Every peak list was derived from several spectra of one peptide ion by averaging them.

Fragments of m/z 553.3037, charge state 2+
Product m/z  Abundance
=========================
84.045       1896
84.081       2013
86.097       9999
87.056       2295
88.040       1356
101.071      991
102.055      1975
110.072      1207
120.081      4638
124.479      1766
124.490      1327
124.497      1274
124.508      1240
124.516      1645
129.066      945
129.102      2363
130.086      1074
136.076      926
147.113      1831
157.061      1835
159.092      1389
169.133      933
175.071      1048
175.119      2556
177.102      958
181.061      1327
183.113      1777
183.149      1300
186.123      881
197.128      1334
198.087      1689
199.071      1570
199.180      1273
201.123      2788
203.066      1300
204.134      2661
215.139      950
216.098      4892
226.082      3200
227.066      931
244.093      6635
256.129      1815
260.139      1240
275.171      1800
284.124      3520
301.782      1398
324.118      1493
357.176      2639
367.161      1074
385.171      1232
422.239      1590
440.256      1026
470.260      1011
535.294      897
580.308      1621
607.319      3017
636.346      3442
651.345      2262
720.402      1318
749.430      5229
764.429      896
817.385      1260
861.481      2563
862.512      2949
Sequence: NEILTNVFR
Confidence: 0.99
Competing matches: none found
PTMs: none
Calculated monoisotopic mass: 1104.5928 Da
Matched intensity: 43%
Protein: Anaerobic nitric oxide reductase flavorubredoxin (norV, Q46877)
Location: 296-304
What each peak is: [(175.119, "y1+ +R"), (535.294, "y4+ +NVF"), (636.346, "y5+ +T"), (749.430, "y6+ +L"), (862.512, "y7+ +I"), (244.093, "b2+ +NE"), (357.176, "b3+ +I"), (470.260, "b4+ +L"), (226.082, "b2-H2O+"), (227.066, "b2-NH3+"), (87.056, "a1+"), (216.098, "a2+"), (84.045, "Imm-E-H2O"), (86.097, "Imm-L/I"), (102.055, "Imm-E"), (120.081, "Imm-F")]

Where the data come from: Taxon: Escherichia coli. How were the ions fragmented? By HCD.